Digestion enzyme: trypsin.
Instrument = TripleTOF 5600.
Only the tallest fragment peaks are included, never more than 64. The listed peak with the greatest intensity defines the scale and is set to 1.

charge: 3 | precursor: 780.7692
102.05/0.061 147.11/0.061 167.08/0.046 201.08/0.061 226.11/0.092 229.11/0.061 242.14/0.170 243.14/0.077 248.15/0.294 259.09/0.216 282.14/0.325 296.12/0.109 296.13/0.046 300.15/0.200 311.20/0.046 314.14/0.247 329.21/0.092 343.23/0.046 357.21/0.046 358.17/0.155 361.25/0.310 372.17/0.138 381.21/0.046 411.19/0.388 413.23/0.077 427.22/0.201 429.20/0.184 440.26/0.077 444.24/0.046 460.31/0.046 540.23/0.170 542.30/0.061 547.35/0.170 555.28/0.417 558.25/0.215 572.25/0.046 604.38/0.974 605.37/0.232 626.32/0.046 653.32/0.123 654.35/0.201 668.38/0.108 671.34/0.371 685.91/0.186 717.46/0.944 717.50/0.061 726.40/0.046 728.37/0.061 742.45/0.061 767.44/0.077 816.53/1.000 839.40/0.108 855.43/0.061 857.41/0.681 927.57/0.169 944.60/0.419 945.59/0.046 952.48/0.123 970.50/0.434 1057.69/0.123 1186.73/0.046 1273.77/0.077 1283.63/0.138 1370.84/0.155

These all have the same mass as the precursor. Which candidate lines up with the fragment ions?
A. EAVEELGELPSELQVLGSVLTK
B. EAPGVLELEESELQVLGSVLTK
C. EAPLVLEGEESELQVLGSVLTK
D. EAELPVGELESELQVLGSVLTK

Option A, EAVEELGELPSELQVLGSVLTK. Count the b and y ions that match: 11 for A, 6 for B, 6 for C and 6 for D.

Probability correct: 99%
Fragment assignments:
| m/z | ion |
|---|---|
| 361.25 | y3 |
| 460.31 | y4 |
| 547.35 | y5 |
| 604.38 | y6 |
| 717.46 | y7 |
| 816.53 | y8 |
| 944.60 | y9 |
| 1057.69 | y10 |
| 1186.73 | y11 |
| 685.91 | y13(2+) |
| 742.45 | y14(2+) |
| 300.15 | b3 |
| 429.20 | b4 |
| 558.25 | b5 |
| 671.34 | b6 |
| 857.41 | b8 |
| 970.50 | b9 |
| 1283.63 | b12 |
| 343.23 | y3-18 |
| 927.57 | y9-17 |
| 282.14 | b3-18 |
| 411.19 | b4-18 |
| 540.23 | b5-18 |
| 653.32 | b6-18 |
| 839.40 | b8-18 |
| 952.48 | b9-18 |
| 314.14 | internal PSE |
| 358.17 | internal VEE |
| 427.22 | internal ELPS |
| 555.28 | internal PSELQ |
| 654.35 | internal PSELQV |